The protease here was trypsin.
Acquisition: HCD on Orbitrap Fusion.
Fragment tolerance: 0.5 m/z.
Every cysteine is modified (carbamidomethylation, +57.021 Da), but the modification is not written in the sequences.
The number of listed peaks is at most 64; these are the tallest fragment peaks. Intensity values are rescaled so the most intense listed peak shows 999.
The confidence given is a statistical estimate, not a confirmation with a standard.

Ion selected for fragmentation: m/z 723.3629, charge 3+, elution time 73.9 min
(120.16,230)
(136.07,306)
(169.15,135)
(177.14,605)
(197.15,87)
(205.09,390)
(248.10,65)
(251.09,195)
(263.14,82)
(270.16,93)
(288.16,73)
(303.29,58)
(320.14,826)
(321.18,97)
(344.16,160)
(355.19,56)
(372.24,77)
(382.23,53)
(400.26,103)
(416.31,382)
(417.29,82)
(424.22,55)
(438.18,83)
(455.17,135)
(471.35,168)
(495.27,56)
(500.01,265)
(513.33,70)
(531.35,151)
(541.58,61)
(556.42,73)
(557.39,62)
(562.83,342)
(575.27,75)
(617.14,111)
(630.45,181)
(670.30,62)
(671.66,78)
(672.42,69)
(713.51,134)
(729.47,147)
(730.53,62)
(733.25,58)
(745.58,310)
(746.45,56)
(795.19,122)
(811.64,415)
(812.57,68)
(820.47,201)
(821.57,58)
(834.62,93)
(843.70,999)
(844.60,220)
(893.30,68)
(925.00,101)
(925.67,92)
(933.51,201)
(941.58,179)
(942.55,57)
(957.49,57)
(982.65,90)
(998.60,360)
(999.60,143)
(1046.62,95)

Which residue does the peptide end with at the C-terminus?
K, lysine.

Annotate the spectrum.
y2 +RK 303.29, y3 +I 416.31, y4 +D 531.35, y5 +V 630.45, y6 +V 729.47, y8 +PD 941.58, y8(2+) 471.35, y9 +G 998.60, y9(2+) 500.01, y10(2+) +I 556.42, y11(3+) +S 400.26, y14(2+) +M[Oxidation]SG 745.58, y15(2+) +V 795.19, y16(2+) +P 843.70, y16(3+) 562.83, y17(3+) +Y 617.14, y18(2+) +D 982.65, b2 +GF 205.09, b3 +D 320.14, b18(2+) 933.51, y4-H2O 513.33, y16-H2O(2+) 834.62, a2 177.14, a4 455.17, Imm-F 120.16, Imm-Y 136.07, y3 M+1 417.29, y6 M+1 730.53, y8 M+1 942.55, y9 M+1 999.60

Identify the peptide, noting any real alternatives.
{"GFDYPVM[Oxidation]SGSIGPDVVDIRK": "secure"}

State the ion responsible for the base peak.
Peak m/z 843.70 -> y16(2+): the last 16 residues (PVMSGSIGPDVVDIRK), charge 2+.

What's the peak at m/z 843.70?
The identity of the m/z 843.70 peak is y16(2+): the last 16 residues (PVMSGSIGPDVVDIRK), charge 2+.